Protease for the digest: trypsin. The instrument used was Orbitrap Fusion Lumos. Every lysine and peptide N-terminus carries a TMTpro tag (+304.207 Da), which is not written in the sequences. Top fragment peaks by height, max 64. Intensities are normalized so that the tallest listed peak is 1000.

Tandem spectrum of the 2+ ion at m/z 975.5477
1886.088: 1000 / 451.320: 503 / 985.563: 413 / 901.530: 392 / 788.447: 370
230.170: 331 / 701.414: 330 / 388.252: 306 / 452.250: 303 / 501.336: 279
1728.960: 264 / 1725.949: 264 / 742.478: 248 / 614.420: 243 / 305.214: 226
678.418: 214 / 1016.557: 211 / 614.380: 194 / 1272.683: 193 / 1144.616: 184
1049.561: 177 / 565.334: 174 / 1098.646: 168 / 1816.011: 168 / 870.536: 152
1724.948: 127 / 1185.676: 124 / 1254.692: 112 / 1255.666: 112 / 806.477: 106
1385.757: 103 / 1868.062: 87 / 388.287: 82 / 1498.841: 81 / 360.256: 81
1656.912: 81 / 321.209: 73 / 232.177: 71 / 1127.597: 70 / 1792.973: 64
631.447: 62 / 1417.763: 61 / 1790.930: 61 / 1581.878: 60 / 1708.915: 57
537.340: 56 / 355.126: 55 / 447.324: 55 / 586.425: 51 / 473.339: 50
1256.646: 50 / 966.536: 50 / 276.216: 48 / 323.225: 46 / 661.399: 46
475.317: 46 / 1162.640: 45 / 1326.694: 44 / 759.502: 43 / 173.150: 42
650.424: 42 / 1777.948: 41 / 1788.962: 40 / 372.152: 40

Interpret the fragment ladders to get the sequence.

Neutral precursor mass: 1949.081 Da, from m/z 975.5477 at charge 2+.

y ions: C-terminus first, starting mass water plus a proton (19.018):
y1 451.320: +432.302 = K(+304.21)
y2 614.380: +163.060 = Y
y3 701.414: +87.034 = S
y4 788.447: +87.033 = S
y5 901.530: +113.083 = L/I
y6 1016.557: +115.027 = D
y7 1144.616: +128.059 = Q
y8 1272.683: +128.067 = Q
y9 1385.757: +113.074 = L/I
y10 1498.841: +113.084 = L/I
From: last y ion; to: whole peptide (MH+); difference: 451.25 = M(+15.99) with the terminal +304.21

For the b series, read from the N-terminus and start from a proton (1.007):
b1 452.250: +451.243 = M(+15.99) with the terminal +304.21
b2 565.334: +113.084 = L/I
b3 678.418: +113.084 = L/I
b4 806.477: +128.059 = Q
b6 1049.561: +243.084 = possibly D + Q, or E + N, or G + W (order not shown)
b7 1162.640: +113.079 = L/I

The spectrum matches M(ox)LLQQDLSSYK, whose calculated mass is 1949.079 Da. Telling L from I takes more than these masses.

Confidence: 99%
Peak labels: y1 at 451.320; b6-CH4SO at 985.563; y5 at 901.530; y4 at 788.447; y3 at 701.414; b1 at 452.250; b2-CH4SO at 501.336; b4-CH4SO at 742.478; b3-CH4SO at 614.420; cleaved tag at 305.214; b3 at 678.418; y6 at 1016.557; y2 at 614.380; y8 at 1272.683; y7 at 1144.616; b6 at 1049.561; b2 at 565.334; b7-CH4SO at 1098.646; b5-CH4SO at 870.536; b8-CH4SO at 1185.676; b4 at 806.477; y9 at 1385.757; y10 at 1498.841; y7-NH3 at 1127.597; a2 at 537.340; precursor-H2O^2+ at 966.536; b7 at 1162.640; a3 at 650.424; int QQD at 372.152